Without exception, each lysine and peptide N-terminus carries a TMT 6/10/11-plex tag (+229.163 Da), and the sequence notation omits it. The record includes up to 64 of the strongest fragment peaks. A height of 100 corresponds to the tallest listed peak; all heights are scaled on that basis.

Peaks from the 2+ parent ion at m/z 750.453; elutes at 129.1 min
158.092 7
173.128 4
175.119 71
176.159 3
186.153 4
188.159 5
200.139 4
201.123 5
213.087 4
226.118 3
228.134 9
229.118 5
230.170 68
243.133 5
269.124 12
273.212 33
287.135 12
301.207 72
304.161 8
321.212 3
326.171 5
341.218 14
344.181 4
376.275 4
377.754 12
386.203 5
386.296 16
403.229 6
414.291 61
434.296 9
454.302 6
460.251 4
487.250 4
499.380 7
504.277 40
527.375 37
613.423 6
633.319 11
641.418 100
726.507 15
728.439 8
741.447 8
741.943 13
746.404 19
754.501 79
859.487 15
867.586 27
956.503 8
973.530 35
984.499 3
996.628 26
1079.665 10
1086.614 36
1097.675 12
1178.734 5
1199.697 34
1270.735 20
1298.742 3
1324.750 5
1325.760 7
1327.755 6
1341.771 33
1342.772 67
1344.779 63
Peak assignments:
175.119 y1
304.161 y2
403.229 y3
504.277 y4
633.319 y5
746.404 y6
859.487 y7
973.530 y8
1086.614 y9
1199.697 y10
301.207 b1
414.291 b2
527.375 b3
641.418 b4
754.501 b5
867.586 b6
996.628 b7
1097.675 b8
158.092 y1-NH3
287.135 y2-NH3
386.203 y3-NH3
487.250 y4-NH3
956.503 y8-NH3
1079.665 b8-H2O
1178.734 b9-H2O
273.212 a1
386.296 a2
499.380 a3
613.423 a4
726.507 a5
741.447 prec-H2O²⁺
741.943 prec-NH3²⁺
173.128 internal TV-CO
200.139 internal LN-CO
201.123 internal TV
228.134 internal LN
229.118 internal VE
243.133 internal IE
326.171 internal IET-H2O
341.218 internal LLN
344.181 internal IET
454.302 internal LLNI
230.170 whole tag
Top candidate: ALLNIIETVER
How sure: 99%
Runners-up: none in contention
Chemical formula: C64[13C]4H119N16[15N]O20; Monoisotopic mass: 1498.8922 Da; Bonds covered: 10 of 10; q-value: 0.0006

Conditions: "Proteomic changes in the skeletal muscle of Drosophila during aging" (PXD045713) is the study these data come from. Source organism: Drosophila melanogaster. Sample details: run type: fraction series; strain: w1118; material: thorax (skeletal muscle), male; mixed conditions: age 1 week and 8 weeks; fraction: 7. Digestion: trypsin. Note that the data were acquired on Orbitrap Fusion with HCD fragmentation.